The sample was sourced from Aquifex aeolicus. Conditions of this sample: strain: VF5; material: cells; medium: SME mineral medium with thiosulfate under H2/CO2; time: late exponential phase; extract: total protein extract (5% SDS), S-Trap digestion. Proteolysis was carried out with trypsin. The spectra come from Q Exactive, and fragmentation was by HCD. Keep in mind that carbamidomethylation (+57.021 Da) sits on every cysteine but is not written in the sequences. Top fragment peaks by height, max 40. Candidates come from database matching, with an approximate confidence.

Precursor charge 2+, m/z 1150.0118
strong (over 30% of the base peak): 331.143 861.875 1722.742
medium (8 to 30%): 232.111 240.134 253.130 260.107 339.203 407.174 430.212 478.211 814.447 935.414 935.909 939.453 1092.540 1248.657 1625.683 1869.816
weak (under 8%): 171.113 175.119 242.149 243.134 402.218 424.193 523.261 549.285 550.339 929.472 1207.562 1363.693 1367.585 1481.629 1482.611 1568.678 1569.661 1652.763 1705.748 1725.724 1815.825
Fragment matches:
m/z 175.119: y1 +R
m/z 550.339: y4 +YVI
m/z 814.447: y6 +TY
m/z 929.472: y7 +D
m/z 1092.540: y8 +Y
m/z 1207.562: y9 +D
m/z 1367.585: y10 +C
m/z 1481.629: y11 +N
m/z 1568.678: y12 +S
m/z 1625.683: y13 +G
m/z 1722.742: y14 +P
m/z 861.875: y14++
m/z 1869.816: y15 +F
m/z 935.414: y15++
m/z 171.113: b2 +AV
m/z 331.143: b3 +C
m/z 430.212: b4 +V
m/z 402.218: a4
m/z 232.111: internal VC-CO
m/z 260.107: internal VC
m/z 407.174: internal CVF
m/z 935.909: y15++ isotope
Best candidate: AVCVFPGSNCDYDTYYVIR
Est. probability: 99%
Elemental formula: C102H147N25O32S2
Share of listed intensity explained: 72%
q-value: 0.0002
Protein's organism: Aquifex aeolicus
Neutral mass: 2298.009 Da
Termini: one end was not made by the enzyme
Order not fixed by the main ion series: A1-V2, T14-Y15, Y16-I18